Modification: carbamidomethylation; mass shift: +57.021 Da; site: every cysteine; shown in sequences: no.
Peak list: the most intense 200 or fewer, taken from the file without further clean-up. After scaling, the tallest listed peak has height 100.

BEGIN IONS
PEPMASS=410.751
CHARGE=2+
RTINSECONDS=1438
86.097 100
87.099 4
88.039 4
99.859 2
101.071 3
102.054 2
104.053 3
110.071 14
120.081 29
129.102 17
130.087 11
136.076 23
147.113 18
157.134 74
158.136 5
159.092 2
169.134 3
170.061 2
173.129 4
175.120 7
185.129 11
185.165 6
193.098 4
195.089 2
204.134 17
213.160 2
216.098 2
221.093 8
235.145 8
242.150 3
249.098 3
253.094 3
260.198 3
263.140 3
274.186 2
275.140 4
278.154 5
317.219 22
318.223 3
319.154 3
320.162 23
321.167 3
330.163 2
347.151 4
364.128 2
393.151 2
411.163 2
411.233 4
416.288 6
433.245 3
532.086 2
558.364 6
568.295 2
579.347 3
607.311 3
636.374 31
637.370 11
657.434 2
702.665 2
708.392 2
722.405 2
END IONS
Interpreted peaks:
147.113 → y1 +K
204.134 → y2 +G
317.219 → y3 +I
416.288 → y4 +V
579.347 → y5 +Y
636.374 → y6 +G
185.129 → b2 +AI
242.150 → b3 +G
129.102 → y1-18
130.087 → y1-17
157.134 → a2
185.165 → internal VI-28
193.098 → internal GY-28
213.160 → internal VI
221.093 → internal GY
235.145 → internal YV-28
263.140 → internal YV
320.162 → internal GYV
433.245 → internal IGYV
86.097 → imm. L/I
136.076 → imm. Y
87.099 → imm. L/I M+1
158.136 → a2 M+1
318.223 → y3 M+1
321.167 → internal GYV M+1
Call: AIGYVIGK [99%]
Modifications: none | Chemical formula: C39H65N9O10 | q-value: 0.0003 | Precursor neutral mass: 819.487 Da | Residues the ladder does not order: A1-I2

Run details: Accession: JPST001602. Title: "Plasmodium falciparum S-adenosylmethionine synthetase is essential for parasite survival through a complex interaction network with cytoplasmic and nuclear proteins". Recorded for this sample: organism: Plasmodium falciparum; strain: NF54; extract: streptavidin pull-down of biotinylated proteins; method: nanoLC-MS/MS Orbitrap Exploris 480 DDA positive mode. Digestion: trypsin. Dissociation method: HCD.